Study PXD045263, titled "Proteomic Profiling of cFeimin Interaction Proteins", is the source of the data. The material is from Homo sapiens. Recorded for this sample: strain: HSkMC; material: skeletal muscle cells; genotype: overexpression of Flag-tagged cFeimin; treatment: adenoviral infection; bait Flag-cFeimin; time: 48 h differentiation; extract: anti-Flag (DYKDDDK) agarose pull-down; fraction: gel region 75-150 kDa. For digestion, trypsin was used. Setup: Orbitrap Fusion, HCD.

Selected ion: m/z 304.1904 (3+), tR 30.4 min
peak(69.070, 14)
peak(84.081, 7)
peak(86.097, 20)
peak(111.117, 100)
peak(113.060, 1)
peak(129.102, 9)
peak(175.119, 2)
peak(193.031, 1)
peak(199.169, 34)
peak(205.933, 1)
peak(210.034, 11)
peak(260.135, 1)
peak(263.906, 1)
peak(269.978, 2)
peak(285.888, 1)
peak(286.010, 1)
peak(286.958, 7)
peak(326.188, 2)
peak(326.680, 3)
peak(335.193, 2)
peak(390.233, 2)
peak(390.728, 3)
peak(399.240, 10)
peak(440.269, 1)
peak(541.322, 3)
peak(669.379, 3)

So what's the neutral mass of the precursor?
909.549 Da, from (m/z − 1.00728) × 3.

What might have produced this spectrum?
IKQTHRK
P(correct): 99%

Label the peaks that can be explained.
84.081 imm(K-NH3), 86.097 imm(L/I), 129.102 y(1)-H2O, 326.188 y(5)-H2O++, 326.680 y(5)-NH3++, 335.193 y(5)++, 390.233 y(6)-H2O++, 390.728 y(6)-NH3++, 399.240 y(6)++, 440.269 y(3), 541.322 y(4), 669.379 y(5)